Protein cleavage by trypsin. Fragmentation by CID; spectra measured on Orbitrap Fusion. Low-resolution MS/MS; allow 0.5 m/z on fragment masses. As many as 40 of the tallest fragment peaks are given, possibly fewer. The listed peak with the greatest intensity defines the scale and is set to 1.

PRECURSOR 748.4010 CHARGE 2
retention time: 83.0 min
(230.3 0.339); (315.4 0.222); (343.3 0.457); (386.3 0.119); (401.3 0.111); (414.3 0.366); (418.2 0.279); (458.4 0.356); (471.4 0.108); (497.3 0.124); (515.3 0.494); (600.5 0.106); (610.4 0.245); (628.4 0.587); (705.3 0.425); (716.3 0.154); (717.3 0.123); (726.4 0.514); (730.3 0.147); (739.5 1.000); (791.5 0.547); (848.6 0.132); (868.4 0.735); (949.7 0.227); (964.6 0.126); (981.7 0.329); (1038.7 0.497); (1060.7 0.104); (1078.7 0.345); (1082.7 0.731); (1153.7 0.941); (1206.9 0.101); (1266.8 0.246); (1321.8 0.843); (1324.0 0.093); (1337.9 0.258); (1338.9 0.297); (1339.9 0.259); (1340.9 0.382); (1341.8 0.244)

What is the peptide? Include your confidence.
[+229.1629]-LATIYGTEQDR - 99%

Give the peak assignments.
y3 at 418.2, y6 at 705.3, y7 at 868.4, y8 at 981.7, y9 at 1082.7, y10 at 1153.7, b1 at 343.3, b2 at 414.3, b3 at 515.3, b4 at 628.4, b5 at 791.5, b6 at 848.6, b7 at 949.7, b8 at 1078.7, b9 at 1206.9, b10 at 1321.8, y3-NH3 at 401.3, b3-H2O at 497.3, b4-H2O at 610.4, b8-H2O at 1060.7, a1 at 315.4, a2 at 386.3, a4 at 600.5, precursor-H2O++ at 739.5

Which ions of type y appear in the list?
y3, y6, y7, y8, y9 and y10.

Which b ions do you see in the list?
b1, b2, b3, b4, b5, b6, b7, b8, b9 and b10.